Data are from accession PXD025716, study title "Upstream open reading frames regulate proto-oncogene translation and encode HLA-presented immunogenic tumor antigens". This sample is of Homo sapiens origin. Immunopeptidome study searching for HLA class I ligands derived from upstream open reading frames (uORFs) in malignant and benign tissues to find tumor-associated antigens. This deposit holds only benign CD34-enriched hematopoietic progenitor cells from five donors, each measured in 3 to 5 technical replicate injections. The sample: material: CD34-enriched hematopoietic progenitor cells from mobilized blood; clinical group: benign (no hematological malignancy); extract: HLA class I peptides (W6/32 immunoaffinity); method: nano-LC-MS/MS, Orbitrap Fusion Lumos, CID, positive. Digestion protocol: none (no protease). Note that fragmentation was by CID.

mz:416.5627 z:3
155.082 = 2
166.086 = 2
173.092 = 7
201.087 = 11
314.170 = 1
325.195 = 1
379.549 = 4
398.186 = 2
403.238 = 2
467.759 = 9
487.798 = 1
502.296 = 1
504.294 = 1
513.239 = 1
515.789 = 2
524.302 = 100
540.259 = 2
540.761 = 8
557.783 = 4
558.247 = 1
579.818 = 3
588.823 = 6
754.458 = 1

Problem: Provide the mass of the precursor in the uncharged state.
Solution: Take the m/z, subtract 1.00728, multiply what remains by 3, and you get 1246.666 Da.

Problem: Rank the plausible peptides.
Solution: AELERLNKQF
Probability correct: 0.99
Runners-up: nothing close

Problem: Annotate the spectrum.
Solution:
ion	m/z
y1	166.086
a2	173.092
b2	201.087
b3	314.170
y6^2	403.238
y7^2	467.759
y8-17^2	515.789
y8^2	524.302
y9-18^2	579.818
y9^2	588.823

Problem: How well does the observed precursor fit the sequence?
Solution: Since the calculated m/z is 416.5629, the error works out to -0.6 ppm.

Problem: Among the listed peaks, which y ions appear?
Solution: y1, y6, y7, y8 and y9.